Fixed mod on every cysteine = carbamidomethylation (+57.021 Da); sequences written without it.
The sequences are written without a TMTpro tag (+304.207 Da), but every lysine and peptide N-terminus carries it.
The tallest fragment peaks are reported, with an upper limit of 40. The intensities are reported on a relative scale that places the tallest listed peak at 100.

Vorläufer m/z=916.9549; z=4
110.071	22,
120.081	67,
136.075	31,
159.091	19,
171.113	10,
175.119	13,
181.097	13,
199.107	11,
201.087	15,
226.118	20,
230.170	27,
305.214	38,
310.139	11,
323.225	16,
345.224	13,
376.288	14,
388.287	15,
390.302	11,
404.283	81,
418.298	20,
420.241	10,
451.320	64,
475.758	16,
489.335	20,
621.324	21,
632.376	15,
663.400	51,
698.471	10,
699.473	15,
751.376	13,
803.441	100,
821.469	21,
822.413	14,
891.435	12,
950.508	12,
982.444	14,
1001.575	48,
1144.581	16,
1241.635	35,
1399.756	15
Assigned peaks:
m/z 120.081: imm(F)
m/z 136.075: imm(Y)
m/z 159.091: imm(W)
m/z 171.113: int(TP-28)
m/z 181.097: int(TP-18)
m/z 199.107: int(TP)
m/z 201.087: int(AE)
m/z 226.118: int(PQ)
m/z 305.214: whole tag
m/z 376.288: a1
m/z 404.283: b1
m/z 451.320: y1
m/z 632.376: b3
m/z 663.400: y3
m/z 803.441: b5
m/z 821.469: y5
m/z 950.508: b6
Match: VPMNGFAELYGSNGPQSFTVEQWGTPDK (confidence 90%)
PTMs: only the fixed ones
Elemental formula: C153[13C]14H248N36[15N]4O50S
Calculated mass: 3663.8165 Da
Error: -7.1 ppm
Intensity explained: 59%
Cleavages seen: 7 of 27
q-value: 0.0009
Species: Mus musculus

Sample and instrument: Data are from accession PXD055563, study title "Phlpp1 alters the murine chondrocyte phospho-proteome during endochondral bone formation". Organism of origin: Mus musculus. Sample conditions: material: chondrocytes; extract: total protein (unenriched); fraction: 06. Cleaved with trypsin. Instrument = Orbitrap Fusion Lumos.